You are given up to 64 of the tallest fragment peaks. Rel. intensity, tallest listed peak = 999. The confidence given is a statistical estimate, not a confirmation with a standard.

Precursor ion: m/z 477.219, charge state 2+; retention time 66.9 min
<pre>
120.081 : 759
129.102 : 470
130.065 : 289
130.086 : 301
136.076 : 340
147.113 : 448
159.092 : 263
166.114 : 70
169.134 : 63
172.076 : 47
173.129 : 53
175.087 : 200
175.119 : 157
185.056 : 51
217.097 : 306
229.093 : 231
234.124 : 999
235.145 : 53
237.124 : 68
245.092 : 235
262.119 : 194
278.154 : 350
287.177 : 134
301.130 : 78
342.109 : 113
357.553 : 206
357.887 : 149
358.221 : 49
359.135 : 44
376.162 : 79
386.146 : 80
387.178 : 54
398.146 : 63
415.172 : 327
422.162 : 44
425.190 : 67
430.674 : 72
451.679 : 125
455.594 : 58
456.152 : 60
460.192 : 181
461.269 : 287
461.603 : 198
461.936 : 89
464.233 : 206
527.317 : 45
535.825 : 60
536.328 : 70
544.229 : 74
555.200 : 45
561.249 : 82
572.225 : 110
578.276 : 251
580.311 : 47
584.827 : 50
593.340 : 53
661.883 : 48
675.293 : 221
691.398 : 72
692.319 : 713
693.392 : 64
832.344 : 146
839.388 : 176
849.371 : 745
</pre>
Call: NFNNWMK
Est. probability: 0.99
PTMs: none | Molecular formula: C43H60N12O11S | Calculated monoisotopic mass: 952.4225 Da | Bond coverage: 6 of 6 | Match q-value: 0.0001 | Protein: mRNA cap guanine-N(7) methyltransferase (RNMT, O43148) | Position in protein: 174-180 | Taxon: Homo sapiens
Interpreted peaks: 120.081 -> Imm-F; 129.102 -> y1-H2O; 130.086 -> y1-NH3; 147.113 -> y1; 159.092 -> Imm-W; 229.093 -> internal NN; 234.124 -> a2; 245.092 -> b2-NH3; 262.119 -> b2; 278.154 -> y2; 301.130 -> internal NW; 359.135 -> b3-NH3; 376.162 -> b3; 415.172 -> internal NNW; 464.233 -> y3; 561.249 -> y4-NH3; 578.276 -> y4; 675.293 -> y5-NH3; 692.319 -> y5; 839.388 -> y6

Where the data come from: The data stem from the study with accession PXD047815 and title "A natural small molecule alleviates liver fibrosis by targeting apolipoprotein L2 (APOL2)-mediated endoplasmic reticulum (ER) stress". The biological material was derived from Homo sapiens. Conditions of this sample: strain: LX-2; material: cell lysate; treatment: TGF-β1. The digest was prepared with trypsin. The peptide ions were fragmented by HCD; the mass spectrometer was Q Exactive.